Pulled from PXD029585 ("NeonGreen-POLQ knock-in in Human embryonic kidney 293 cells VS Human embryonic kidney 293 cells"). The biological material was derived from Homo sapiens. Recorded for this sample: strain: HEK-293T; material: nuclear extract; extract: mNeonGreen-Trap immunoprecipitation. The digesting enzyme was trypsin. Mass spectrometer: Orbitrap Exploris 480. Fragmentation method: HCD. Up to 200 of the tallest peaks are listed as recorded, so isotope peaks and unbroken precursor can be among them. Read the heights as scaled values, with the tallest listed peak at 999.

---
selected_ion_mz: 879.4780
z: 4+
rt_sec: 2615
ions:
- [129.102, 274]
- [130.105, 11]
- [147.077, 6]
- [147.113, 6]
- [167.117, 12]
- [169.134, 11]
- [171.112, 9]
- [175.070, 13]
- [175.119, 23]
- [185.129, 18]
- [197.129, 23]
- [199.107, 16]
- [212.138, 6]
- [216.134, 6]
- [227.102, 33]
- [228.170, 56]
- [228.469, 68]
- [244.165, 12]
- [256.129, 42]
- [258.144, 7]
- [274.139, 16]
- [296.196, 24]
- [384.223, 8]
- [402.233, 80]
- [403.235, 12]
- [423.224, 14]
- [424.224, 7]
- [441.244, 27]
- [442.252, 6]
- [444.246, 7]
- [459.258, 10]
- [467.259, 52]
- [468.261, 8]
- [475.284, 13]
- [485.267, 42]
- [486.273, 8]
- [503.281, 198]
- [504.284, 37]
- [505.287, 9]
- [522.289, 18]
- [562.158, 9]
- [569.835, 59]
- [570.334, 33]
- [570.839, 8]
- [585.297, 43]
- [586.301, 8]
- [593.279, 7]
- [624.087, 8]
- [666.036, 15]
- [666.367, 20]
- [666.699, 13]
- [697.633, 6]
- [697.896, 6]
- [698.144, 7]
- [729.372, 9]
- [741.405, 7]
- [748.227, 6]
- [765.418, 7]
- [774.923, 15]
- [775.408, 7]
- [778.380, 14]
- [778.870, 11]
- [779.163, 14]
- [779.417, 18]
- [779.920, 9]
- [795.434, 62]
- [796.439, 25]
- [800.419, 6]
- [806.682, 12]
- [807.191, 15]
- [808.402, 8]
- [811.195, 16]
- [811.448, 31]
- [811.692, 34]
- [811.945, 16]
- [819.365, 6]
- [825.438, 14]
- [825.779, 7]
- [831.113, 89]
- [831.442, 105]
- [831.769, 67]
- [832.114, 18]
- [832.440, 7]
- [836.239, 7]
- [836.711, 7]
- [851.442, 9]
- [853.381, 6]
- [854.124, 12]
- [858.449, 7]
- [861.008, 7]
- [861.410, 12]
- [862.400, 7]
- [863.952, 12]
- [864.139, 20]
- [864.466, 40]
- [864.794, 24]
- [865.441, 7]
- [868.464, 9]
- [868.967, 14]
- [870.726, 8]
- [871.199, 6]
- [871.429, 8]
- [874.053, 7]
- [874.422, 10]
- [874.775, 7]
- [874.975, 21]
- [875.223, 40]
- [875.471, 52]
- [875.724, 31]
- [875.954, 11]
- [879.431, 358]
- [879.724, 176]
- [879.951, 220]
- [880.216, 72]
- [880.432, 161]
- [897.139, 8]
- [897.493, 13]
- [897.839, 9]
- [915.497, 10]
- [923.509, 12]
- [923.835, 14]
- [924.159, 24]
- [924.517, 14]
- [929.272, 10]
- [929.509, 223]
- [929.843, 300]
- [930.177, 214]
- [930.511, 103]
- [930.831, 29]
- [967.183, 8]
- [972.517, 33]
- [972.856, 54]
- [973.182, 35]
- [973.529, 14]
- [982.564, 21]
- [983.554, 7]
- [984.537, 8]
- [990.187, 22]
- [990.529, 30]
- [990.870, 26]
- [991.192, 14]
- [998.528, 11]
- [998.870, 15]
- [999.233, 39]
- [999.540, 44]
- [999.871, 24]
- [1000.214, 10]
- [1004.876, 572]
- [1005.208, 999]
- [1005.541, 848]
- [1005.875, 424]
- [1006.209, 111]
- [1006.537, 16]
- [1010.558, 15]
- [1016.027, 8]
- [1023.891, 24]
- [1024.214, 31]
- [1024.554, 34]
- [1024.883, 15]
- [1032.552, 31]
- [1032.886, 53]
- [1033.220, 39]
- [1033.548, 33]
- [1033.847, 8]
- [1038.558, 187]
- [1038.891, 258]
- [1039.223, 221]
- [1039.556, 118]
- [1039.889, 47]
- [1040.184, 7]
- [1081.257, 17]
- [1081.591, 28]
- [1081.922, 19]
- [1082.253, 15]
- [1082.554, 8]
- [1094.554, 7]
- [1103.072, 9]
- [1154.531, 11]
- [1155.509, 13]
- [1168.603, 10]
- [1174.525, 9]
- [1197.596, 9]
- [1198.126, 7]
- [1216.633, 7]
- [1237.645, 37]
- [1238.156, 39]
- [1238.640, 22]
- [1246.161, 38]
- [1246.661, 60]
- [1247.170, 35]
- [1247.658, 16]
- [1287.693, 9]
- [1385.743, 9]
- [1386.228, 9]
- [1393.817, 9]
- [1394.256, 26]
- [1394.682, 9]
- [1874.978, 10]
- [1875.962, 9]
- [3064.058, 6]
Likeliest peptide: SSVKTPEPVVPTAPELRPSTSTDRPVTPKPTSR (strong)
Chemical formula: C152H256N44O51
Theoretical neutral mass: 3513.8791 Da
Intensity explained: 66%
Bonds covered: 14 of 32
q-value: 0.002
Protein's organism: Homo sapiens
Precursor neutral mass: 3513.883 Da
Order taken from the database: P8-V9, P11-A13, P14-E15, L16-R17, P18-D23, P25-S32
Peak identities:
y1	175.119
y9	982.564
y10²⁺	569.835
y16²⁺	863.952
y18³⁺	666.036
y20³⁺	741.405
y23²⁺	1246.161
y23³⁺	831.113
y24³⁺	864.139
y26³⁺	929.509
y27³⁺	972.517
y28³⁺	1004.876
y29³⁺	1038.558
y30³⁺	1081.257
y30⁴⁺	811.195
b2	175.070
b3	274.139
b4	402.233
b5	503.281
b7	729.372
y20-NH3²⁺	1103.072
y23-NH3²⁺	1237.645
b3-H2O	256.129
b4-H2O	384.223
b5-H2O	485.267
a2	147.077
a5	475.284
p-H2O⁴⁺	874.975
p-NH3⁴⁺	875.223
int PV-CO	169.134
int TP-CO	171.112
int PV	197.129
int TP	199.107
int PE	227.102
int VK	228.170
int PVV	296.196
int PEPV	423.224
int PEPVV	522.289
b4 isotope	403.235
int PEPV isotope	424.224
b5-H2O isotope	486.273
b5 isotope	504.284
b5 2nd isotope	505.287
y10²⁺ isotope	570.334
y10²⁺ 2nd isotope	570.839
y18³⁺ isotope	666.367
y18³⁺ 2nd isotope	666.699
y30⁴⁺ isotope	811.448
y30⁴⁺ 2nd isotope	811.692
y30⁴⁺ 3rd isotope	811.945
y23³⁺ isotope	831.442
y24³⁺ isotope	864.466
y24³⁺ 2nd isotope	864.794
p-NH3⁴⁺ isotope	875.471
p-NH3⁴⁺ 2nd isotope	875.724
y26³⁺ isotope	929.843
y26³⁺ 2nd isotope	930.177
y26³⁺ 3rd isotope	930.511
y27³⁺ isotope	972.856
y27³⁺ 2nd isotope	973.182
y28³⁺ isotope	1005.208
y28³⁺ 2nd isotope	1005.541
y28³⁺ 3rd isotope	1005.875
y29³⁺ isotope	1038.891
y29³⁺ 2nd isotope	1039.223
y29³⁺ 3rd isotope	1039.556
y30³⁺ isotope	1081.591
y30³⁺ 2nd isotope	1081.922
y30³⁺ 3rd isotope	1082.253
y23-NH3²⁺ isotope	1238.156
y23²⁺ isotope	1246.661
y23²⁺ 2nd isotope	1247.170